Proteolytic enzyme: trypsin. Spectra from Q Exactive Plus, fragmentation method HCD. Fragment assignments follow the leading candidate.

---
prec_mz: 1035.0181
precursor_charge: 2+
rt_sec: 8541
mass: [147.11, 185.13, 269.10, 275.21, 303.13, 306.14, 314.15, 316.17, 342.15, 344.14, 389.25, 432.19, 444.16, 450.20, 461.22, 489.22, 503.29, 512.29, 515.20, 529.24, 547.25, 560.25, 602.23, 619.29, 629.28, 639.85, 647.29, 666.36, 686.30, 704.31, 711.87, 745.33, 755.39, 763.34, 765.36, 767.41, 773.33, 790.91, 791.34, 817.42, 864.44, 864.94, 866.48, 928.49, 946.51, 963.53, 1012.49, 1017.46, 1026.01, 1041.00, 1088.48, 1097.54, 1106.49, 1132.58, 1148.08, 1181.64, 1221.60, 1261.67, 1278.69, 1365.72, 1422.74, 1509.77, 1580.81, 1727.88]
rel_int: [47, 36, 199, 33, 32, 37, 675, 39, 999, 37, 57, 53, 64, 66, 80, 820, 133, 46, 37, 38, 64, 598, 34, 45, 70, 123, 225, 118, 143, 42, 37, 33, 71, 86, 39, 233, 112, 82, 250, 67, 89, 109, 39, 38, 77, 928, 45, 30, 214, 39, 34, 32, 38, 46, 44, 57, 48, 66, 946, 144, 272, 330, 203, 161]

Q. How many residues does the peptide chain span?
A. 18 residues long.

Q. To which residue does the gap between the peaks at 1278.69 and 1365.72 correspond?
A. Here the gap is 87.03, a match for serine (S) with its residue mass of 87.03.

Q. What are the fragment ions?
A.
| m/z | ion |
|---|---|
| 342.15 | b_2+ |
| 1278.69 | y_11+ |
| 963.53 | y_8+ |
| 489.22 | b_3+ |
| 314.15 | a_2+ |
| 560.25 | b_4+ |
| 1509.77 | y_14+ |
| 1422.74 | y_13+ |
| 791.34 | b_7+ |
| 767.41 | y_6+ |
| 647.29 | b_5+ |
| 1026.01 | precursor-H2O++ |
| 1580.81 | y_15+ |
| 1727.88 | y_16+ |
| 1365.72 | y_12+ |
| 686.30 | b_6-H2O+ |
| 503.29 | y_4+ |
| 639.85 | y_11++ |
| 666.36 | y_5+ |
| 773.33 | b_7-H2O+ |
| 864.94 | y_16++ M+1 |
| 864.44 | y_16++ |
| 763.34 | a_7+ |
| 790.91 | y_15++ |
| 461.22 | a_3+ |
| 946.51 | y_8-NH3+ |
| 755.39 | y_14++ |
| 629.28 | b_5-H2O+ |
| 1181.64 | y_10+ |
| 389.25 | y_3+ |
| 147.11 | y_1+ |
| 512.29 | int(PFAPV) |
| 619.29 | a_5+ |
| 704.31 | b_6+ |
| 866.48 | y_7+ |
| 316.17 | int(PFA) |
| 1106.49 | b_10+ |
| 306.14 | int(FAS) |
| 711.87 | y_13++ |
| 1088.48 | b_10-H2O+ |
| 275.21 | y_2+ |
| 303.13 | int(ASGS) |
| 1017.46 | b_9-H2O+ |

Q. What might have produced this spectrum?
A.
1. C[Nethylmaleimide]IFASGSPFAPVTYNNKK (secure)

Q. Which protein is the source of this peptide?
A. Malic enzyme (Men, Q9NIW2), residues 633 to 650; number of other genes with the same peptide: 8.

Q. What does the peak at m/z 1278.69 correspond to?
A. m/z: 1278.69 | Ion: y_11+ | Description: the last 11 residues (PFAPVTYNNKK), charge 1+

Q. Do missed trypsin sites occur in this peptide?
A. Yes: after K17 (1 in all).